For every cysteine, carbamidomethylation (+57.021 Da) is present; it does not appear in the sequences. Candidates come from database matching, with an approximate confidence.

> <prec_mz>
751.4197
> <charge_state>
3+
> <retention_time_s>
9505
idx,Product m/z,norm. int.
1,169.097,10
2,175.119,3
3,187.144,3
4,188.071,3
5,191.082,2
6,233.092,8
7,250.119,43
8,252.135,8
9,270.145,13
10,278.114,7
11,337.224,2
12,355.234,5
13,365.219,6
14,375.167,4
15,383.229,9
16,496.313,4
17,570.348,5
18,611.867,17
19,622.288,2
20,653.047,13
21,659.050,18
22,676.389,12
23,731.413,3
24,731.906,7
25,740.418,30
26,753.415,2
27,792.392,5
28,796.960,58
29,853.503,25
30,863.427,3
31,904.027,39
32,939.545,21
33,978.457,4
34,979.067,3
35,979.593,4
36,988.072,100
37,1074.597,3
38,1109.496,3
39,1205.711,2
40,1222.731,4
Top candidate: NYPATIIQEPLVLTEPARAR
ID confidence: 0.99
Modified residues: none | Formula: C101H166N28O30 | Monoisotopic mass: 2251.2325 Da | Error: +2.1 ppm | Explained intensity: 87% | Bond coverage: 10 of 19 | Taxon: Mus musculus | Neutral mass: 2251.237 Da | Order taken from the database: N1-Y2, P10-E15, P16-A19
Fragment matches: {"169.097": "int. PA", "175.119": "y_1", "250.119": "a_2", "252.135": "int. PAT-H2O", "270.145": "int. PAT", "278.114": "b_2", "355.234": "int. IIQ", "375.167": "b_3", "383.229": "int. PATI", "496.313": "int. PATII", "570.348": "y_5", "611.867": "y_11++", "659.050": "y_18+++", "676.389": "y_12++", "731.413": "y_13-H2O++", "731.906": "y_13-NH3++", "740.418": "y_13++", "796.960": "y_14++", "853.503": "y_15++", "904.027": "y_16++", "939.545": "y_17++", "979.067": "y_18-H2O++", "988.072": "y_18++", "1205.711": "y_11-NH3", "1222.731": "y_11"}

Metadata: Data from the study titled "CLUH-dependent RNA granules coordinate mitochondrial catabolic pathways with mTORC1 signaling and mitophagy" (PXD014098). The sample derives from Mus musculus. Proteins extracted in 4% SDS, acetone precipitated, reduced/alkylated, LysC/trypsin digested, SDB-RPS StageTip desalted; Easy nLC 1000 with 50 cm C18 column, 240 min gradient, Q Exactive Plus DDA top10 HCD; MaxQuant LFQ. Sample details: material: primary hepatocytes; genotype: liver-specific Cluh knockout. Digestion enzyme: trypsin. For these spectra the fragmentation method was HCD.